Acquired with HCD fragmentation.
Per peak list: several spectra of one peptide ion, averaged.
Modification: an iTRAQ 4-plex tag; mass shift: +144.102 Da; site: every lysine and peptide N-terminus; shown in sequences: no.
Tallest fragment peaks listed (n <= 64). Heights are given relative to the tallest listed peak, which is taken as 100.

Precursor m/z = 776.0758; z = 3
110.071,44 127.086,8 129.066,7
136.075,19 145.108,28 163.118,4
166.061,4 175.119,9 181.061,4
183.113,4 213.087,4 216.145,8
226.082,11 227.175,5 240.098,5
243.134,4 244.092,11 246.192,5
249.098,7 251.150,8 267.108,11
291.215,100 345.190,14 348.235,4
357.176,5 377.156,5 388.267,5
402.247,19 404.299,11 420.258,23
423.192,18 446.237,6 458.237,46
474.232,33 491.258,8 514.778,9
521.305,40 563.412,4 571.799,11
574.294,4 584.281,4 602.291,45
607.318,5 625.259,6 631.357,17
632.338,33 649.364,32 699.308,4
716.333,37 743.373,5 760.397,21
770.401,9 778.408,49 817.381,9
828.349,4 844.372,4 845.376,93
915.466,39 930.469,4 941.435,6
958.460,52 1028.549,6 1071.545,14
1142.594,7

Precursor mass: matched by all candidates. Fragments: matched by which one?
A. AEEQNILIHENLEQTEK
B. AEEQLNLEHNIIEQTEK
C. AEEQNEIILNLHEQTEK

C fits best.

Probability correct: 99%
Identified fragments:
291.215	y1
420.258	y2
521.305	y3
649.364	y4
778.408	y5
915.466	y6
458.237	y6++
1028.549	y7
514.778	y7++
1142.594	y8
571.799	y8++
216.145	b1
345.190	b2
474.232	b3
602.291	b4
716.333	b5
845.376	b6
958.460	b7
1071.545	b8
402.247	y2-H2O
631.357	y4-H2O
632.338	y4-NH3
760.397	y5-H2O
584.281	b4-H2O
699.308	b5-NH3
828.349	b6-NH3
941.435	b7-NH3
446.237	a3
574.294	a4
817.381	a6
930.469	a7
770.401	p-NH3+++
226.082	internal-NE-H2O
227.175	internal-II
243.134	internal-EI
244.092	internal-NE
249.098	internal-HE-H2O
251.150	internal-LH
267.108	internal-HE
357.176	internal-NEI
110.071	immonium H
145.108	cleaved tag